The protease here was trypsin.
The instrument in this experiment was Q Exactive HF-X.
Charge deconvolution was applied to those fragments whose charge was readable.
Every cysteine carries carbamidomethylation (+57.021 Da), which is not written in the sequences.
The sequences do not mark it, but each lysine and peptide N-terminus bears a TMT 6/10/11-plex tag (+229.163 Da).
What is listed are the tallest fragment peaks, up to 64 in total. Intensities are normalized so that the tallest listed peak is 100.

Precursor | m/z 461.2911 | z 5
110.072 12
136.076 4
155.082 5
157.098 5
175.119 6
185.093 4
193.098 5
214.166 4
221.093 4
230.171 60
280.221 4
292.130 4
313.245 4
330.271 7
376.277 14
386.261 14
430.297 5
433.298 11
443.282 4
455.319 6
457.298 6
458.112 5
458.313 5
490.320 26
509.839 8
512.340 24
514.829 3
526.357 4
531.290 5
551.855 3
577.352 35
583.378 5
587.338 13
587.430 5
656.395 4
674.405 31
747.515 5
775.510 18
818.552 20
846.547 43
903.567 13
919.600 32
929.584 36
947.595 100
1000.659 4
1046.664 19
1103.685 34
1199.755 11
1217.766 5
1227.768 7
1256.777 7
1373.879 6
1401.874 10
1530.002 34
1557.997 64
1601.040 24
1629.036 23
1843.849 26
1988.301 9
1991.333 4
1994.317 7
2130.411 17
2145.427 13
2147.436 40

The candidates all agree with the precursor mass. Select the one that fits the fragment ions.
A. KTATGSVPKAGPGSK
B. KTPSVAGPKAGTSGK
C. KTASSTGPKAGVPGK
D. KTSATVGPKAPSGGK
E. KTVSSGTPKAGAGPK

D; KTSATVGPKAPSGGK. Matching b and y ions: 8 for A, 3 for B, 5 for C, 16 for D and 2 for E.

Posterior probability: 99%
Peak annotations: GP internal = 155.082 | VG internal = 157.098 | PS internal = 185.093 | intact tag = 230.171 | y1 = 376.277 | y2 = 433.298 | PK internal = 455.319 | y3 = 490.320 | GPK internal = 512.340 | b6-H2O 2+ = 514.829 | PKA internal = 526.357 | y7 2+ = 551.855 | y4 = 577.352 | GPKA internal = 583.378 | b1 = 587.430 | y5-H2O = 656.395 | y5 = 674.405 | a3 = 747.515 | b3 = 775.510 | a4 = 818.552 | b4 = 846.547 | a5 = 919.600 | b5-H2O = 929.584 | b5 = 947.595 | b6 = 1046.664 | b7 = 1103.685 | y8 = 1199.755 | y9 = 1256.777 | a9 = 1530.002 | b9 = 1557.997 | a10 = 1601.040 | b10 = 1629.036